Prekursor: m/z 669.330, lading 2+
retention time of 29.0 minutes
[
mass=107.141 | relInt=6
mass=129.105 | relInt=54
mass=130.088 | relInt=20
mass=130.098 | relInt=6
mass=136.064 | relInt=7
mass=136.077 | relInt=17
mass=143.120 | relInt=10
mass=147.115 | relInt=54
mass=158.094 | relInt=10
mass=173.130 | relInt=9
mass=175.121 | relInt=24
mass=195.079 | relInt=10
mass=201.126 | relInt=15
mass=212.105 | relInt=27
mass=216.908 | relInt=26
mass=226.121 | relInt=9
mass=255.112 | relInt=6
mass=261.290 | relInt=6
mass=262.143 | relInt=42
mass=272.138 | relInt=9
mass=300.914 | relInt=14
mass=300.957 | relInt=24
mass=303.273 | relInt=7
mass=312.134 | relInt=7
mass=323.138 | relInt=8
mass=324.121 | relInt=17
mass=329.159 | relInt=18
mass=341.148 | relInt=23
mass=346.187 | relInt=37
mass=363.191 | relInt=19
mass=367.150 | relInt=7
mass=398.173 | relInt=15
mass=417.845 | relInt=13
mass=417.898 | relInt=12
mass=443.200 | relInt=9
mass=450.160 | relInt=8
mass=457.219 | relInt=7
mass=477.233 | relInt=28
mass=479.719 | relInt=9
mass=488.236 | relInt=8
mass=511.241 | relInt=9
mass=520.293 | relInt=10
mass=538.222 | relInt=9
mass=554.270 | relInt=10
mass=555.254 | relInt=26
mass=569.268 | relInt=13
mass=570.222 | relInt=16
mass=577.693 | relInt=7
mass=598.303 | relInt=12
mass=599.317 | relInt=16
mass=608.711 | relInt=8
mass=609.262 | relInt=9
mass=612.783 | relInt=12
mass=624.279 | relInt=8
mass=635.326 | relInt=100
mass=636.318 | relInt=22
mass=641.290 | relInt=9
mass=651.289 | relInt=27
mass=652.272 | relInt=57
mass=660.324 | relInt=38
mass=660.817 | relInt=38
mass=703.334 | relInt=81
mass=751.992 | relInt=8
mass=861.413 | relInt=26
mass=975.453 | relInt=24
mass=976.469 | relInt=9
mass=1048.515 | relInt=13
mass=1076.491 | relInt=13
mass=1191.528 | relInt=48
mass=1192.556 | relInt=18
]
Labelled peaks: 129.11 (y(1)-H2O); 130.09 (y(1)-NH3); 136.08 (imm(Y)); 147.12 (y(1)); 173.13 (a(2)); 201.13 (b(2)); 262.14 (y(2)); 272.14 (internal RD); 323.14 (internal PEN-H2O); 341.15 (internal PEN); 363.19 (y(3)); 477.23 (y(4)); 479.72 (b(8)-NH3 2+); 488.24 (b(8) 2+); 520.29 (b(4)); 569.27 (y(9) 2+); 612.78 (y(10) 2+); 635.33 (b(5)); 660.32 (precursor-H2O 2+); 660.82 (precursor-NH3 2+); 703.33 (y(6)); 861.41 (b(7)); 975.45 (b(8)); 1048.52 (a(9)); 1076.49 (b(9)); 1191.53 (b(10))
ID: LSYRDPENTDK, 99%
Modified residues: none | Backbone bonds with an ion: 8 of 10 | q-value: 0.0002 | Taxon: Carnobacterium maltaromaticum | Measured neutral mass: 1336.645 Da

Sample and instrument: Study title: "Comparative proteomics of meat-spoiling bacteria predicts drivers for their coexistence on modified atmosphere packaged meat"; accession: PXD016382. Conditions of this sample: material: bacterial cells; medium: meat simulation medium; time: exponential growth phase. Digestion of the proteins employed trypsin. Fragmentation by HCD; spectra measured on Q Exactive HF-X.